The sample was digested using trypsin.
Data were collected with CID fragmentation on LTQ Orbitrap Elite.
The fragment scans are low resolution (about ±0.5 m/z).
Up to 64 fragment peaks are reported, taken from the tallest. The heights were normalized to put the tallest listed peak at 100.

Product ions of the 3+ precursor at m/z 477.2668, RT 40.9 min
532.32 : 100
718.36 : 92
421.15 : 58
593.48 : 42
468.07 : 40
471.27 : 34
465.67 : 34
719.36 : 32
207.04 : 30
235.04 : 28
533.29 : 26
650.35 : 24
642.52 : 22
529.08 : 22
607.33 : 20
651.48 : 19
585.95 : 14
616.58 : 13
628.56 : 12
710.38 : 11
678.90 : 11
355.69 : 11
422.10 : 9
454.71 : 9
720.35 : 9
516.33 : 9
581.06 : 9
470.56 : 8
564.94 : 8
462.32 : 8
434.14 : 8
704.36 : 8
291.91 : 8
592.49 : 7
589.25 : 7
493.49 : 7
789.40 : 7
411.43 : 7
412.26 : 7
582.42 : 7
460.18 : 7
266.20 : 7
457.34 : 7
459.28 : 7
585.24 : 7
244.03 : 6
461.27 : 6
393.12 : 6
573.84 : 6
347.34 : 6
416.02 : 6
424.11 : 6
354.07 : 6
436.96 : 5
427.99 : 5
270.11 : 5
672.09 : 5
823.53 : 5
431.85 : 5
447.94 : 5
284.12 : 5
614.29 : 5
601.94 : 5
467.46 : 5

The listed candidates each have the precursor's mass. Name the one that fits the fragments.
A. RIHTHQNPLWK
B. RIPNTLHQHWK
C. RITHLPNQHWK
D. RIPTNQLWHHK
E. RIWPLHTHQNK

D fits best.

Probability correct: 99%
Annotated peaks:
b2	270.11
y2	284.12
b6^2	355.69
y3	421.15
y3 13C	422.10
prec-18^3	471.27
y8^2	532.32
b9-18^2	564.94
b9^2	573.84
y9^2	581.06
b5	582.42
y4-18	589.25
y4	607.33
b10^2	642.52
b6	710.38
b7	823.53